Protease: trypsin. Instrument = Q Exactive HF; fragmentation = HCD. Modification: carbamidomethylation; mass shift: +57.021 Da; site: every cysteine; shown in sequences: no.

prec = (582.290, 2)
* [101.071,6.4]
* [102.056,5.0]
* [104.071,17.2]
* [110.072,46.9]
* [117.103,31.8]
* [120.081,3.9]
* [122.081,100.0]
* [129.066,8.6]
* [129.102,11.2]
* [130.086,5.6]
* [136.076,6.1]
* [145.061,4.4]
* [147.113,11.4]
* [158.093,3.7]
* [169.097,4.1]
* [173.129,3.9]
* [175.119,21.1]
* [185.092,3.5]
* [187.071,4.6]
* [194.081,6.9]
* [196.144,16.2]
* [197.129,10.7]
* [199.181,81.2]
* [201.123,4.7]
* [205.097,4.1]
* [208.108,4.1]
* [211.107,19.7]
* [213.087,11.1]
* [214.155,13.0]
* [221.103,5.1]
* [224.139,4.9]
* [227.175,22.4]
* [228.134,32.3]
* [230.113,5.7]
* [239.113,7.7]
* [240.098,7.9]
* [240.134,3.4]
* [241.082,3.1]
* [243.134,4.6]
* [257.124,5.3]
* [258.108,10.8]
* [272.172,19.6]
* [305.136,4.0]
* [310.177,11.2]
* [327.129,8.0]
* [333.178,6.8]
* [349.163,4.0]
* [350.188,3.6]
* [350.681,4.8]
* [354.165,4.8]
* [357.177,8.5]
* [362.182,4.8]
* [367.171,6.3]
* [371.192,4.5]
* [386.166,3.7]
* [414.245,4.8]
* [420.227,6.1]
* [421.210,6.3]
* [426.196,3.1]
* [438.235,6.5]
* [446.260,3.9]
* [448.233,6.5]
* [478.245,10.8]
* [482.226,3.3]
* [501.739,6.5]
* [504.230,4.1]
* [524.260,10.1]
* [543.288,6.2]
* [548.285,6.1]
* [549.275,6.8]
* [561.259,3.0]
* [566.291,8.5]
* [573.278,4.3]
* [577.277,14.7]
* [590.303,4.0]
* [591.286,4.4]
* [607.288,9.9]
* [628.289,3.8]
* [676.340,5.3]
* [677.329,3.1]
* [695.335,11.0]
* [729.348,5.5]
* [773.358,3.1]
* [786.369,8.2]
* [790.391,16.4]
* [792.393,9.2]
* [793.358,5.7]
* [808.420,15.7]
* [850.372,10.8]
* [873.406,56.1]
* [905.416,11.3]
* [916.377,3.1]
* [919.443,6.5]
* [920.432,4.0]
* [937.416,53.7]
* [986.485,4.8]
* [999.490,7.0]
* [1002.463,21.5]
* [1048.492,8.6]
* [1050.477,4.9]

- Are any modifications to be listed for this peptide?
  Yes. Modification(s): oxidation on M9.

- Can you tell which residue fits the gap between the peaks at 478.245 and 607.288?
  For a gap of 129.043, the match is glutamate (E), with residue mass 129.043.

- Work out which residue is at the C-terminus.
  Arginine, written R.

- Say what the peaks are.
  175.119 is y1; 478.245 is y4; 607.288 is y5; 793.358 is y7; 850.372 is y8; 227.175 is b2; 158.093 is y1-17; 414.245 is y4-64; 543.288 is y5-64; 873.406 is y9-64; 986.485 is y10-64; 199.181 is a2; 102.056 is imm(E)

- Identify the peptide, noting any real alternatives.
  ILSGGEEGM(+15.99)VR (0.99)
Probable co-eluting peptide: VQELEQQYK [z=2] - 147.113 is y1; 228.134 is b2; 310.177 is y2; 357.177 is b3; 438.235 is y3; 566.291 is y4; 695.335 is y5; 808.420 is y6